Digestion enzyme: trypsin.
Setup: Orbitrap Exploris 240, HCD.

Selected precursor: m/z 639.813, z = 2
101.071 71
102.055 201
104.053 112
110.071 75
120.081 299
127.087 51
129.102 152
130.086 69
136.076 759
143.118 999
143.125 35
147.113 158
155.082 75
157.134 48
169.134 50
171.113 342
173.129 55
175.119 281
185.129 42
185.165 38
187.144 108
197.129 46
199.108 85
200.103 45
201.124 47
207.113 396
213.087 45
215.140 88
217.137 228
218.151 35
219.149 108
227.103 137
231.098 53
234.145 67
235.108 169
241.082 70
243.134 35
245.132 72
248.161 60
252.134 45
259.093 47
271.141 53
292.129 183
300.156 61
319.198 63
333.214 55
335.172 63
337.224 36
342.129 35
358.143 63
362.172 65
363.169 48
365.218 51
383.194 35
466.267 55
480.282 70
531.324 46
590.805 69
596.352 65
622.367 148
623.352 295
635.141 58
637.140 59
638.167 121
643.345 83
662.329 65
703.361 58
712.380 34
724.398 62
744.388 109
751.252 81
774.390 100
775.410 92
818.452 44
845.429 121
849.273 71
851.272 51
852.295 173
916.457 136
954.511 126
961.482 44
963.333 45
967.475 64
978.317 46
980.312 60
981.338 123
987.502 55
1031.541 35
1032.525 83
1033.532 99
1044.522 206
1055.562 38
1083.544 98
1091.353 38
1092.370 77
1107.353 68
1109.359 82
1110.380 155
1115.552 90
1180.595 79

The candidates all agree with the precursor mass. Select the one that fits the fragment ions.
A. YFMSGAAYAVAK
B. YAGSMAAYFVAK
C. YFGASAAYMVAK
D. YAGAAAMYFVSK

Choice D, YAGAAAMYFVSK.

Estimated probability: 99%
Peak annotations: 104.053 (immonium M) | 120.081 (immonium F) | 129.102 (y1-H2O) | 130.086 (y1-NH3) | 136.076 (immonium Y) | 147.113 (y1) | 200.103 (int AGA) | 207.113 (a2) | 234.145 (y2) | 235.108 (b2) | 271.141 (int AGAA) | 292.129 (b3) | 333.214 (y3) | 335.172 (a4) | 363.169 (b4) | 480.282 (y4) | 643.345 (y5) | 774.390 (y6) | 845.429 (y7) | 916.457 (y8) | 987.502 (y9) | 1044.522 (y10) | 1115.552 (y11)